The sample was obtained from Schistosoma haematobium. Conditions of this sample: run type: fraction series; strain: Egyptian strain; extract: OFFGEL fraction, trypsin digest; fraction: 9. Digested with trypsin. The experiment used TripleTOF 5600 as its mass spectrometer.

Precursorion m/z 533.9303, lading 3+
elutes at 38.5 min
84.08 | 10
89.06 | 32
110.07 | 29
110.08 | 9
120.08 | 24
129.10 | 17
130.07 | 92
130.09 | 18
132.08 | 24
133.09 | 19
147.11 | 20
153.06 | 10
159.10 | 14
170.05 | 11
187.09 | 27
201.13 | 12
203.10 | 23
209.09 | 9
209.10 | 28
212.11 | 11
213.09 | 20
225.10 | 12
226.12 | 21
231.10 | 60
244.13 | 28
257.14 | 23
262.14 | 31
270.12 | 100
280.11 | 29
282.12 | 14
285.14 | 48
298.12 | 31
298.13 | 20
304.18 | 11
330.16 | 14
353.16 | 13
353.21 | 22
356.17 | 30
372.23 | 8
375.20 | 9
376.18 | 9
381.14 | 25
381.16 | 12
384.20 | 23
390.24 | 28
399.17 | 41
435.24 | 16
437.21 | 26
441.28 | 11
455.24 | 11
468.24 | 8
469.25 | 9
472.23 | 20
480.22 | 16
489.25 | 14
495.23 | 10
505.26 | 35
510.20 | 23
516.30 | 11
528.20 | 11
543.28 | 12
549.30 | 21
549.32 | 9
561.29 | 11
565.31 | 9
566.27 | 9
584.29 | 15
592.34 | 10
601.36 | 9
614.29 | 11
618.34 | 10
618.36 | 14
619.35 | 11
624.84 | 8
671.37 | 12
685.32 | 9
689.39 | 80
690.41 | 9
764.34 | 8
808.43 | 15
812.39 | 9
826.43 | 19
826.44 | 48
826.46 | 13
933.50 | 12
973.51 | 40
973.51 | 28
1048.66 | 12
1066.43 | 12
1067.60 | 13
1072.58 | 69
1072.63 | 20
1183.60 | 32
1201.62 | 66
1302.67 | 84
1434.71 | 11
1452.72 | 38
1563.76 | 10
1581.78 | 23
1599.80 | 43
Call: (pyro)-QWTEVFHAIDKDK, probability 99%
PTMs: cyclisation to pyroglutamate on the N-terminus
Error: -2.4 ppm
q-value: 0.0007
Observed mass: 1598.769 Da
Residues the ladder does not order: Q1-W2
Ion assignments:
K-NH3 immonium: 84.08
H immonium: 110.07
F immonium: 120.08
y1-H2O: 129.10
y1-NH3: 130.09
y1: 147.11
int(TE-CO): 203.10
int(HA): 209.10
int(TE-H2O): 213.09
int(TE): 231.10
y2-H2O: 244.13
int(FH-CO): 257.14
y2: 262.14
a2: 270.12
b2-H2O: 280.11
int(FH): 285.14
b2: 298.12
int(FHA): 356.17
y3-H2O: 372.23
int(EVF): 376.18
b3-H2O: 381.16
y3: 390.24
b3: 399.17
int(HAID): 437.21
int(VFHA): 455.24
int(FHAI): 469.25
y4: 505.26
b4-H2O: 510.20
b4: 528.20
y5: 618.34
y6-H2O: 671.37
y6: 689.39
y7-H2O: 808.43
y7: 826.44
y8: 973.51
y9: 1072.58
y10-H2O: 1183.60
y10: 1201.62
y11: 1302.67